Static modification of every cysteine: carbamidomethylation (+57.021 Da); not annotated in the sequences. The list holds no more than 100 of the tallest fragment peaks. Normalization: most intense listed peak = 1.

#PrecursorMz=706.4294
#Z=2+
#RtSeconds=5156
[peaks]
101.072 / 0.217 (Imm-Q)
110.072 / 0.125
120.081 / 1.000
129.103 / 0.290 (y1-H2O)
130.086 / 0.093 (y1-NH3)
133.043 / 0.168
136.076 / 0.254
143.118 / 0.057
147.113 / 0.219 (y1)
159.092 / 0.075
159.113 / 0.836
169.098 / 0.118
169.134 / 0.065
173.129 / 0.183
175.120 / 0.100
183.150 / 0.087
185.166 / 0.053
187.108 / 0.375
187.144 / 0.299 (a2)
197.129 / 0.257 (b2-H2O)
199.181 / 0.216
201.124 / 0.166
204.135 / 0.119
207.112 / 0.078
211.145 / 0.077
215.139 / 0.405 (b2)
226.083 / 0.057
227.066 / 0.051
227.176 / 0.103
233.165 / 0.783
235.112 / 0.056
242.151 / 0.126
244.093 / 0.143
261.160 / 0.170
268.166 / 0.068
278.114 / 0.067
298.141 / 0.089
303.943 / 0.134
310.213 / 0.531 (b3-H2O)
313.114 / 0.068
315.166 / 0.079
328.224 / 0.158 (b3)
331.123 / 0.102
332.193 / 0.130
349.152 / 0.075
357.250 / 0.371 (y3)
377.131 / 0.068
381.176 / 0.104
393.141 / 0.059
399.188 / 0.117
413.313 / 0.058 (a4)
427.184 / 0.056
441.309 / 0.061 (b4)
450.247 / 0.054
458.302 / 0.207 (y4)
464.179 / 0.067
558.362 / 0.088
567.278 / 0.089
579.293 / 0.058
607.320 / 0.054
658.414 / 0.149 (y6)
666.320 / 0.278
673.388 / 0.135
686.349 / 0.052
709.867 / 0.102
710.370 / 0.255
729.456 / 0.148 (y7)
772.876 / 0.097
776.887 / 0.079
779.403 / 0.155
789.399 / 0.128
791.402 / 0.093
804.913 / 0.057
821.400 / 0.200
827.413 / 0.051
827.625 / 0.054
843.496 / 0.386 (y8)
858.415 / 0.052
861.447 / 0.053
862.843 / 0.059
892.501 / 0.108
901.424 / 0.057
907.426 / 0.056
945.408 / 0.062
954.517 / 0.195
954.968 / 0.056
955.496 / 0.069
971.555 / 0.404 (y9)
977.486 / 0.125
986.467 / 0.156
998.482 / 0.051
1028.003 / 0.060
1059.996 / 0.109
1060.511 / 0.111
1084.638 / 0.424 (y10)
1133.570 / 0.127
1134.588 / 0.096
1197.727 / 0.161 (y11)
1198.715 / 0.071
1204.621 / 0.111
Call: ITILQNASITPIK
P(correct): 0.99
Mods: none
Chemical formula: C64H114N16O19
Monoisotopic mass: 1410.8446 Da
Bonds covered: 9 of 12
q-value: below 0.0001
Protein: Filamin A-interacting protein 1-like (Filip1l, Q6P6L0)
Protein positions: 944-956
Protein's organism: Mus musculus
Precursor neutral mass: 1410.844 Da
Order taken from the database: I1-T2, S8-I9, P11-I12

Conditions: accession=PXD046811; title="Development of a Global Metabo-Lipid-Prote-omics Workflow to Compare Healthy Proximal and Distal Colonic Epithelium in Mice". Derived from Mus musculus. Sample details: genotype: wild type; health: healthy. Digest: trypsin. Instrument: Q Exactive HF-X (fragmentation by HCD).